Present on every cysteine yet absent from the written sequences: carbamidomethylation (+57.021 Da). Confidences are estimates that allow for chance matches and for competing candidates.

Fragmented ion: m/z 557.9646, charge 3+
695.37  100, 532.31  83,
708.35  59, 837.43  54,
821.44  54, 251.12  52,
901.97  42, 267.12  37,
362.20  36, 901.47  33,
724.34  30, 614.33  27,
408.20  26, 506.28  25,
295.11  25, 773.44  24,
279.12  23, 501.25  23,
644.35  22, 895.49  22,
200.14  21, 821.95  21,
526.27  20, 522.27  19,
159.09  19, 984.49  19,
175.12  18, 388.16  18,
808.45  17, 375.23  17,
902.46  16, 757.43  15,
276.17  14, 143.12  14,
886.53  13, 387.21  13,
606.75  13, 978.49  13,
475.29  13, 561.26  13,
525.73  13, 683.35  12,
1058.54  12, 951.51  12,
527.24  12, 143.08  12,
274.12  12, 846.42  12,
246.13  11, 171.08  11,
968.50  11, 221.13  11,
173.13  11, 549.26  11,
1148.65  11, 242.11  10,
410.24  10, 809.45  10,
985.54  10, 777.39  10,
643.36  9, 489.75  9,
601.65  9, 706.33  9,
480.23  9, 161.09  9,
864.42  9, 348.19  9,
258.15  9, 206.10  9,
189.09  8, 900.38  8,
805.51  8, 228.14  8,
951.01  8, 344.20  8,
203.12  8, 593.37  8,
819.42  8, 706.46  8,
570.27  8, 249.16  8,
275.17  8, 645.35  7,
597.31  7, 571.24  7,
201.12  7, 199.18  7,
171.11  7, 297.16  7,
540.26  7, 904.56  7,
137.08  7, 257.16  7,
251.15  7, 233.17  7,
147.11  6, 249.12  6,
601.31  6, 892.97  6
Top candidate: NLCLLYSLYGISQK
Conf.: 99%
Not ruled out: nothing close
Modifications: only the fixed ones
Molecular formula: C76H122N18O22S
Monoisotopic mass: 1670.8702 Da
Mass error: +1.1 ppm
Bonds covered: 12 of 13
Stretches of unproven order: N1-L2
Peak labels: 147.11 (y1), 200.14 (a2), 228.14 (b2), 257.16 (y2-H2O), 258.15 (y2-NH3), 275.17 (y2), 344.20 (y3-H2O), 348.19 (y6 2+), 362.20 (y3), 388.16 (b3), 475.29 (y4), 501.25 (b4), 532.31 (y5), 597.31 (b5-NH3), 614.33 (b5), 695.37 (y6), 777.39 (b6), 808.45 (y7), 846.42 (b7-H2O), 864.42 (b7), 895.49 (y8), 1058.54 (y9)

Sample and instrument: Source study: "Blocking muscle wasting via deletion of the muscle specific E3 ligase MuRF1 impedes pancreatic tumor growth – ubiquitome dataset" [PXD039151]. The sample material stems from Mus musculus. Recorded for this sample: material: tibialis anterior muscle (pooled); extract: diGly (K-ε-GG) ubiquitin remnant peptide enrichment. Enzyme used for proteolysis: trypsin. Precursors were fragmented using HCD; instrument: Orbitrap Fusion Lumos.